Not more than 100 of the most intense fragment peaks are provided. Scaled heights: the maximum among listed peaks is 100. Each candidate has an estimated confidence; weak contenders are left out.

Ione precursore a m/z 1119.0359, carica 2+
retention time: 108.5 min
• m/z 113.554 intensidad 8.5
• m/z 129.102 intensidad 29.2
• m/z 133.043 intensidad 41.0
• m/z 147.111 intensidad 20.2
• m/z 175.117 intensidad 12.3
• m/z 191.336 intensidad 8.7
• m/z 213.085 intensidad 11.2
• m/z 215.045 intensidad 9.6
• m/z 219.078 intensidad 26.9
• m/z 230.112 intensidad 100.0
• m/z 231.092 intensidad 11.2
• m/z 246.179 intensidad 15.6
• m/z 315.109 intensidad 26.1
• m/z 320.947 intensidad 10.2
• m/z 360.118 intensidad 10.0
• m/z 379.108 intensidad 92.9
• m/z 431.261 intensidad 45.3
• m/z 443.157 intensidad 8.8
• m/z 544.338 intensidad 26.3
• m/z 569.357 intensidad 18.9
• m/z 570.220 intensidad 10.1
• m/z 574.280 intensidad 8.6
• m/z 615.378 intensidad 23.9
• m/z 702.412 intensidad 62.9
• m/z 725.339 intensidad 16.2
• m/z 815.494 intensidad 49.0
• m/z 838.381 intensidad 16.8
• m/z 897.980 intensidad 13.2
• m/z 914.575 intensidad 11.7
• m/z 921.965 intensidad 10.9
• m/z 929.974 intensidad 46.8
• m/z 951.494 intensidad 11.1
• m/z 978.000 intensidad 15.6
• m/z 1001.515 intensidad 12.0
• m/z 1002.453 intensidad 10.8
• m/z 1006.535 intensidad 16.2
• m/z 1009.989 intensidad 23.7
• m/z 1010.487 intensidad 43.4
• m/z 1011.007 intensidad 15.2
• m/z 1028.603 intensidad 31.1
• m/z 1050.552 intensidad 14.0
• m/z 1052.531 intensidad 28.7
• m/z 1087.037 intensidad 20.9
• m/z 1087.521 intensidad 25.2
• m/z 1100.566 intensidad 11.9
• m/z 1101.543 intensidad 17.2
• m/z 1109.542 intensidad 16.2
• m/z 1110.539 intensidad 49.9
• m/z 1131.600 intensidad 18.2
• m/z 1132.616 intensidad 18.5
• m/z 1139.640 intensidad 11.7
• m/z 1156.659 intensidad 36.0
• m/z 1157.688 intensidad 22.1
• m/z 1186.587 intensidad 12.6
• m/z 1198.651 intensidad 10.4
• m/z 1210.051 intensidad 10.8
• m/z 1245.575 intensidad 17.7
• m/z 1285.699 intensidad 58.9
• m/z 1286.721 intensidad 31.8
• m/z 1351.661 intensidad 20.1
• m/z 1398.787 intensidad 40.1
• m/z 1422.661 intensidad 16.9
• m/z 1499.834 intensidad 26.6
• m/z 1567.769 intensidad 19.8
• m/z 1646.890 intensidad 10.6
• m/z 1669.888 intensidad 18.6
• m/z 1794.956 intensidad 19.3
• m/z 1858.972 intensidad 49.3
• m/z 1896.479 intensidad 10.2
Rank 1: M[Oxidation]AC[Carbamidomethyl]PDM[Oxidation]TLEQNVLSALGQVK (99%)
PTMs: oxidation on M1, carbamidomethylation on C3 and oxidation on M6; Molecular formula: C92H157N25O33S3; Precursor mass error: +1.6 ppm; Bonds covered: 16 of 19; Order not shown by the fragments: M1-A2, P4-D5, G17-Q18
Annotated peaks: 129.10 y1-H2O+; 133.04 imm(C(cam)); 147.11 y1+; 213.09 internal PD; 219.08 b2+; 246.18 y2+; 315.11 b3-CH4SO+; 360.12 internal PDM[Oxidation]; 379.11 b3+; 431.26 y4+; 544.34 y5+; 615.38 y6+; 702.41 y7+; 815.49 y8+; 897.98 y17-CH4SO++; 914.58 y9+; 929.97 y17++; 1009.99 y18++; 1010.49 y18++ iso1; 1028.60 y10+; 1139.64 y11-NH3+; 1156.66 y11+; 1285.70 y12+; 1398.79 y13+; 1499.83 y14+; 1646.89 y15+; 1794.96 y17-CH4SO+; 1858.97 y17+

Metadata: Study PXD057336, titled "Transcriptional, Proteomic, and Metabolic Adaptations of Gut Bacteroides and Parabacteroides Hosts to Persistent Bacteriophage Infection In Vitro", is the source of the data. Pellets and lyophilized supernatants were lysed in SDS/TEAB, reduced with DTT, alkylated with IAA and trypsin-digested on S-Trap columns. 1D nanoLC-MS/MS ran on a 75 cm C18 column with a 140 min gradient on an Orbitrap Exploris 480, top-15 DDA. The peptides result from digestion with trypsin. The instrument was Orbitrap Exploris 480, and the fragmentation method was HCD.